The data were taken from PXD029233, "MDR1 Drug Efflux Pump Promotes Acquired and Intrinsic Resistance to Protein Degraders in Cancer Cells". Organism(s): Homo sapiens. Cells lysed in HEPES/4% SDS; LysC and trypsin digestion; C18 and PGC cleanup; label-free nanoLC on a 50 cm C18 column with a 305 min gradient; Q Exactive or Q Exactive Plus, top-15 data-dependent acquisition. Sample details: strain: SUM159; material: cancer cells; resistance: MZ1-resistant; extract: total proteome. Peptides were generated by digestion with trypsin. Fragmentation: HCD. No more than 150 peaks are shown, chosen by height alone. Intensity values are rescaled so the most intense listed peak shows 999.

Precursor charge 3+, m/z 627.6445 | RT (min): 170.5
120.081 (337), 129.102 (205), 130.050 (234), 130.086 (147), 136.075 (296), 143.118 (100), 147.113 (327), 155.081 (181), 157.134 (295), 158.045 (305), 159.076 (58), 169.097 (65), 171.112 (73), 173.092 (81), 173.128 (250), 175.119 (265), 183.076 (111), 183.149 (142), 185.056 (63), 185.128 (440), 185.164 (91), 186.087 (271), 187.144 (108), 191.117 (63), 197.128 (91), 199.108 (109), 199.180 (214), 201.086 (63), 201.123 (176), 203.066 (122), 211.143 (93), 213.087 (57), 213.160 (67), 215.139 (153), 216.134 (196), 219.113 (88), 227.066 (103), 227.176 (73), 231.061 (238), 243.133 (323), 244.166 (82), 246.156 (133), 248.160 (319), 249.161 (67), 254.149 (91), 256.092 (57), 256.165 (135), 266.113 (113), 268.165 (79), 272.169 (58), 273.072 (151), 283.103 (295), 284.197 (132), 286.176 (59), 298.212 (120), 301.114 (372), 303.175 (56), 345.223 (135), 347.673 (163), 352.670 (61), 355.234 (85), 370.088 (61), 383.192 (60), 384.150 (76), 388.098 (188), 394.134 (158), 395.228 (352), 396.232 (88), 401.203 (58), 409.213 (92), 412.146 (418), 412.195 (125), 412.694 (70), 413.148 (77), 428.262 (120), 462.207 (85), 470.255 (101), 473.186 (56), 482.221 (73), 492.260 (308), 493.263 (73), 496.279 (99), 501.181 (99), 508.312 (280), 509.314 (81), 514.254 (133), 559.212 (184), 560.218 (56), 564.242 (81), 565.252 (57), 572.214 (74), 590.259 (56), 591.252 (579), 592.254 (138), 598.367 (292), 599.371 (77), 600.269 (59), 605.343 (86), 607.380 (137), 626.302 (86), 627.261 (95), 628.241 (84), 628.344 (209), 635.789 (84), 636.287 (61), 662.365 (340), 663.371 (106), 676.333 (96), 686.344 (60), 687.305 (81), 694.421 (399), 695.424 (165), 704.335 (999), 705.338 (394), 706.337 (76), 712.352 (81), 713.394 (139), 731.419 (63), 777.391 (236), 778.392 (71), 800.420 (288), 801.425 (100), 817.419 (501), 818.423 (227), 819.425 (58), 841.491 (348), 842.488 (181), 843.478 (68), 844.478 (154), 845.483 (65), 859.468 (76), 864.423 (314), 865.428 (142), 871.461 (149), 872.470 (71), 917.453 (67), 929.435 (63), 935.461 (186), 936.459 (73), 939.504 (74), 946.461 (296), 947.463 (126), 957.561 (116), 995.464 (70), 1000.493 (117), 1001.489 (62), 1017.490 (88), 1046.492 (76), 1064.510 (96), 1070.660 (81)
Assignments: 175.12 [y(1)] | 246.16 [y(2)] | 345.22 [y(3)] | 492.26 [y(4)] | 605.34 [y(5)] | 303.18 [y(5)^2] | 662.37 [y(6)] | 777.39 [y(7)] | 864.42 [y(8)] | 935.46 [y(9)] | 1064.51 [y(10)] | 462.21 [b(3)] | 591.25 [b(4)] | 704.34 [b(5)] | 352.67 [b(5)^2] | 817.42 [b(6)] | 409.21 [b(6)^2] | 946.46 [b(7)] | 1017.49 [b(8)] | 428.26 [y(4)-64] | 598.37 [y(6)-64] | 713.39 [y(7)-64] | 800.42 [y(8)-64] | 871.46 [y(9)-64] | 917.45 [y(9)-18] | 1046.49 [y(10)-18] | 687.31 [b(5)-17] | 929.44 [b(7)-17] | 401.20 [internal LEAS] | 120.08 [immonium F] | 493.26 [y(4) isotope] | 592.25 [b(4) isotope] | 599.37 [y(6)-64 isotope] | 663.37 [y(6) isotope] | 705.34 [b(5) isotope] | 706.34 [b(5) 2nd isotope] | 778.39 [y(7) isotope] | 801.43 [y(8)-64 isotope] | 818.42 [b(6) isotope] | 819.43 [b(6) 2nd isotope] | 865.43 [y(8) isotope] | 872.47 [y(9)-64 isotope] | 936.46 [y(9) isotope] | 947.46 [b(7) isotope]
Putative IDs:
- [Carbamyl]-RFDEILEASDGIM[Oxidation]VAR [moderate, 80%]